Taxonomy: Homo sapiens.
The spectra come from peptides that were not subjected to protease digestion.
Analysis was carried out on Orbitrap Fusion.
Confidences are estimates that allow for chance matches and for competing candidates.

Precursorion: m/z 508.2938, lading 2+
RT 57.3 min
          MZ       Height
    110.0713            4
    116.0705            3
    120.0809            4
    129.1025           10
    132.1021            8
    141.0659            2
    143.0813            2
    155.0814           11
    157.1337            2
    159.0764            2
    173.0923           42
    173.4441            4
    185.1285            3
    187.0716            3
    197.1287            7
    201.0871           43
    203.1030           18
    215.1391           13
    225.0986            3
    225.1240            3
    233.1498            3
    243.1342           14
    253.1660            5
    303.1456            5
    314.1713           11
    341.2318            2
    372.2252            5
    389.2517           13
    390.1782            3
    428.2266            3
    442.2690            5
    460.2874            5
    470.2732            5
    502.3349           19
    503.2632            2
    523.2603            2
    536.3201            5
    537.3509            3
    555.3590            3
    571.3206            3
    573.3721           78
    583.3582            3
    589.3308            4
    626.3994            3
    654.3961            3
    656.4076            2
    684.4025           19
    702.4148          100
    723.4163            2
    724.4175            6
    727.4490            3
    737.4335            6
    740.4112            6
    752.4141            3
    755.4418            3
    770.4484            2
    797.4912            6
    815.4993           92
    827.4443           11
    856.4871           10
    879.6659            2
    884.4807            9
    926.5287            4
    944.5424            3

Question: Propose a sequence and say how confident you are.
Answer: AELEALRTL, probability 99%

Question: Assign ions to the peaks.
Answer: 702.4148 [y6] | 815.4993 [y7] | 573.3721 [y5] | 201.0871 [b2] | 173.0923 [a2] | 502.3349 [y4] | 684.4025 [y6-H2O] | 243.1342 [int EL] | 215.1391 [y2-H2O] | 389.2517 [y3] | 314.1713 [b3] | 856.4871 [a8] | 884.4807 [b8] | 132.1021 [y1] | 797.4912 [y7-H2O] | 470.2732 [int EALR] | 372.2252 [y3-NH3] | 926.5287 [y8-H2O] | 555.3590 [y5-H2O] | 185.1285 [int AL] | 944.5424 [y8] | 233.1498 [y2] | 225.1240 [int EL-H2O] | 157.1337 [int AL-CO] | 341.2318 [int ALR]

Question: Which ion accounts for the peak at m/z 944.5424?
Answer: m/z 944.5424, ion y8, the last 8 residues (ELEALRTL), charge 1+.

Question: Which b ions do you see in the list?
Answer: b2, b3 and b8.